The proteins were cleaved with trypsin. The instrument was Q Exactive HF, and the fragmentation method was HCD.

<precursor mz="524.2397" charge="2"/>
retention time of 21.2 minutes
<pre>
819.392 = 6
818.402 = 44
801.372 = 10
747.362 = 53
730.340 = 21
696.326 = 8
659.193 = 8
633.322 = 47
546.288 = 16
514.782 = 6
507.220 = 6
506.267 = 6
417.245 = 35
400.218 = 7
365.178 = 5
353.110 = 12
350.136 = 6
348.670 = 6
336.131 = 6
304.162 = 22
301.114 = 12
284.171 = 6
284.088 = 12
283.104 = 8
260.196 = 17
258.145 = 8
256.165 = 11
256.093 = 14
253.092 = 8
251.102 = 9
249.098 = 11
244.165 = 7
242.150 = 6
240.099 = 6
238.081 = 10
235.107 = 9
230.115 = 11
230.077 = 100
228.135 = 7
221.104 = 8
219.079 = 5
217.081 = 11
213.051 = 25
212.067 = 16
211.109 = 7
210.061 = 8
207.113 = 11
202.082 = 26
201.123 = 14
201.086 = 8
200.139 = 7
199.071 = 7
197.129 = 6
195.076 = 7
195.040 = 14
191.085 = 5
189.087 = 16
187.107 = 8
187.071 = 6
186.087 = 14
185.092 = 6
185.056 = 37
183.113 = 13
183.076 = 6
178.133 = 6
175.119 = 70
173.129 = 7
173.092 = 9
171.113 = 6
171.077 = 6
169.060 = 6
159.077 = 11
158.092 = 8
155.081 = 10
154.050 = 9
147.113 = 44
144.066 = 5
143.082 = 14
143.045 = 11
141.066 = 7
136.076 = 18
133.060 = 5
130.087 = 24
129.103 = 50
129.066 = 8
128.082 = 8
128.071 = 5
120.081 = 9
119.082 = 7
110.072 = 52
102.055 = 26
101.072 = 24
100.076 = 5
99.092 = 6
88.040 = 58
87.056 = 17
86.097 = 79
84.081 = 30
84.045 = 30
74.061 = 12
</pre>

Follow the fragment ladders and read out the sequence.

The precursor sits at m/z 524.2397 with charge 2+, so the neutral mass is 1046.465 Da.

Reading from the C-terminal end, the y series starts at water plus a proton (19.018):
y1 175.119: +156.101 = R
y2 304.162: +129.043 = E
y3 417.245: +113.083 = L/I
y4 546.288: +129.043 = E
y5 633.322: +87.034 = S
y6 747.362: +114.040 = N
y7 818.402: +71.040 = A
MH+ exceeds the last y ion by 229.07, corresponding to possibly D + N (order not shown)

Reading the b ions from the N-terminus, with a proton (1.007) as the start:
b2 230.077: +229.070 = possibly D + N (order not shown)
b3 301.114: +71.037 = A

These singly charged ions give only part of the sequence: {229.070}ANSELER. Each L may be isoleucine.

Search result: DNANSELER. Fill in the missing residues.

229.070 Da is DN, whose residues add up to 229.070.
The whole peptide comes to 1046.463 Da, against 1046.465 measured.

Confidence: 99%
Assignments: imm(E-H2O) 84.045, imm(L/I) 86.097, imm(N) 87.056, a1 88.040, imm(E) 102.055, y1-NH3 158.092, y1 175.119, internal NA 186.087, internal SE-CO 189.087, internal SE-H2O 199.071, a2 202.082, b2-H2O 212.067, b2-NH3 213.051, internal SE 217.081, b2 230.077, b3-H2O 283.104, b3-NH3 284.088, b3 301.114, y2 304.162, y6-H2O^2+ 365.178, y3-NH3 400.218, y3 417.245, y4 546.288, y5 633.322, y6-NH3 730.340, y6 747.362, y7-NH3 801.372, y7 818.402